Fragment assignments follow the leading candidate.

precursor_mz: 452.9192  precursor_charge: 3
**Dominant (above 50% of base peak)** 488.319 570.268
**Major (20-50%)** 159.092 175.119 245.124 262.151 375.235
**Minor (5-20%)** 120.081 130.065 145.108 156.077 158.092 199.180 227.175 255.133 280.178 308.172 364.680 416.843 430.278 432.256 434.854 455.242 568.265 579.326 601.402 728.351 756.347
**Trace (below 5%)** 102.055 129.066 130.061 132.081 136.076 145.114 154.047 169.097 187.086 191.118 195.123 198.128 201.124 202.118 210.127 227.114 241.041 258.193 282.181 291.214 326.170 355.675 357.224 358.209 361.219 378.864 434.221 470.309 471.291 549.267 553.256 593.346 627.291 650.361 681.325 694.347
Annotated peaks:
175.119 y1
262.151 y2
375.235 y3
488.319 y4
601.402 y5
308.172 b1
455.242 b2
570.268 b3
756.347 b4
158.092 y1-17
245.124 y2-17
357.224 y3-18
358.209 y3-17
470.309 y4-18
471.291 y4-17
280.178 a1
728.351 a4
199.180 IL-28 internal
201.124 IS internal
227.175 IL internal
120.081 Imm-F
136.076 Imm-Y
159.092 Imm-W
145.108 tag ion
Possible identities:
1) (+144.10)-YFDWILISR 99%
Share of listed intensity explained: 72% | Organism: Mus musculus | Precursor neutral mass: 1355.736 Da | Order not shown by the fragments: none

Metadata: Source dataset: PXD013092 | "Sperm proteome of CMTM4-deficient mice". The sample analysed here came from Mus musculus. Digest: trypsin. The measurements were made on Q Exactive.